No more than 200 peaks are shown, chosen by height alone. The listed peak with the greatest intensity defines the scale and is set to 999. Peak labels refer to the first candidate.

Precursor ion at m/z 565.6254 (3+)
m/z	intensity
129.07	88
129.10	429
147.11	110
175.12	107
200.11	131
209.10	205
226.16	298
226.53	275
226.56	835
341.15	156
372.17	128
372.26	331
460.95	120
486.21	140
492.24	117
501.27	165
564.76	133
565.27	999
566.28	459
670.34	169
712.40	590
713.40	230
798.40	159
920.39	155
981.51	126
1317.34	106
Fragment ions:
712.40	y7
129.10	y1-H2O
372.26	y3
713.40	y7 M+1
670.34	b6
798.40	b7
341.15	internal PAGD
486.21	b4
372.17	b3
492.24	b9^2+
147.11	y1
Ranking:
1) AYHNIAQNAPAGDPKK, probability 0.90
Chemical formula: C74H115N23O23; Error: +0.4 ppm; Share of listed intensity explained: 38%; Bonds covered: 7 of 15; Source protein: T-complex protein 1 subunit alpha (FOMPIDRAFT_1021074, S8ELA9); Residues: 474-489; Precursor neutral mass: 1693.854 Da

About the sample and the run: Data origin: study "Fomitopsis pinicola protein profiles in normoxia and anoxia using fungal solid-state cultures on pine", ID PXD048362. This sample is of Fomitopsis pinicola origin. The proteins had been digested by trypsin. Spectrometer: Orbitrap Exploris 480.